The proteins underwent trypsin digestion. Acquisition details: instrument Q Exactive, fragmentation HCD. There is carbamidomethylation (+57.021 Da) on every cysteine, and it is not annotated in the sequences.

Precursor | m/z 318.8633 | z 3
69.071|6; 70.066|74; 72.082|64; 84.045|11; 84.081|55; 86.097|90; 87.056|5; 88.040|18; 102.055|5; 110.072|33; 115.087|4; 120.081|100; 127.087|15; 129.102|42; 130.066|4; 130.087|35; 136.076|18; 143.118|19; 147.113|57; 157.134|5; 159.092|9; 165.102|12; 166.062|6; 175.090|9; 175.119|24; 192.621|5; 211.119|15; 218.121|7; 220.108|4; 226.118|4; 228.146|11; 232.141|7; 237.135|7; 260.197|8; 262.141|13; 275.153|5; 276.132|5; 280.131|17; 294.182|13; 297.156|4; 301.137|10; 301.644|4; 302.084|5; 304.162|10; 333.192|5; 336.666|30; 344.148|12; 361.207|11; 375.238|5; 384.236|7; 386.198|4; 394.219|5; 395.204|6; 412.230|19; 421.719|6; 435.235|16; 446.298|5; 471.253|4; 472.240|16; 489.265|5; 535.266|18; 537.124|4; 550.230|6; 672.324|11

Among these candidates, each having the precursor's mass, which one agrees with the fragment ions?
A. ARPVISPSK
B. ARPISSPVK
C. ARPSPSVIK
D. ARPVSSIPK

(C)
Matched ions (b and y): 2 for A, 2 for B, 5 for C and 2 for D.

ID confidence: confident
Peak annotations:
| m/z | ion |
|---|---|
| 147.113 | y1 |
| 260.197 | y2 |
| 446.298 | y4 |
| 228.146 | b2 |
| 412.230 | b4 |
| 129.102 | y1-H2O |
| 130.087 | y1-NH3 |
| 211.119 | b2-NH3 |
| 394.219 | b4-H2O |
| 395.204 | b4-NH3 |
| 384.236 | a4 |
| 70.066 | immonium P |
| 72.082 | immonium V |
| 84.081 | immonium K-NH3 |
| 86.097 | immonium L/I |